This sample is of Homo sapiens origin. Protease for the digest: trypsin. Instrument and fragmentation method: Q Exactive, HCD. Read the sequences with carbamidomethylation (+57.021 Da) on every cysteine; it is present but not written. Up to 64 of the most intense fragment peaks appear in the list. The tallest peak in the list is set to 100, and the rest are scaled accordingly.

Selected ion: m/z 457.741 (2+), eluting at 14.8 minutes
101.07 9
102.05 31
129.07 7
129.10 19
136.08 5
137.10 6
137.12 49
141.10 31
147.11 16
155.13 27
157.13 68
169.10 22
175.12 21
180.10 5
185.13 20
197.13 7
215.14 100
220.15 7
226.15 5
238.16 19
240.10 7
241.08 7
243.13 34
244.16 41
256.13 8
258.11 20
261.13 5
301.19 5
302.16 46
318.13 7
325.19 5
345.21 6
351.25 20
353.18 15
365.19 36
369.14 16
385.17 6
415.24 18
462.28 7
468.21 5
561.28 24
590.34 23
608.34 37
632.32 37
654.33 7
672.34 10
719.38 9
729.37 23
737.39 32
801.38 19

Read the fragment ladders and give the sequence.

The precursor, m/z 457.741 with charge state 2+, has neutral mass 913.467 Da.

y series from the C-terminal end, starting value H2O + H+ (19.018):
y1 155.13: +136.11 = K(+8.01)
y2 302.16: +147.03 = M(+15.99)
y3 415.24: +113.08 = L/I
y5 672.34: +257.10 = a mass that would fit A + W, or C(+57.02) + P, or E + Q
y6 801.38: +129.04 = E
Final y -> MH+: 113.09 = L/I

That gives LE[gap 257.10]LM[Oxidation]K[Label:13C(6)15N(2)]; these steps do not settle the rest. L stands for leucine or isoleucine, which have the same mass.

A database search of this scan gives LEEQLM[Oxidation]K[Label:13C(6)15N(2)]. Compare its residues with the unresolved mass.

257.10 Da is EQ, whose residues add up to 257.101.
Peptide mass: 913.467 Da (calculated).

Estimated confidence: 0.99
Marked peaks:
215.14 a2
137.12 y1-H2O
302.16 y2
608.34 y5-CH4SO
243.13 b2
737.39 y6-CH4SO
102.05 immonium E
155.13 y1
351.25 y3-CH4SO
238.16 y2-CH4SO
801.38 y6
415.24 y3
672.34 y5
101.07 immonium Q
654.33 y5-H2O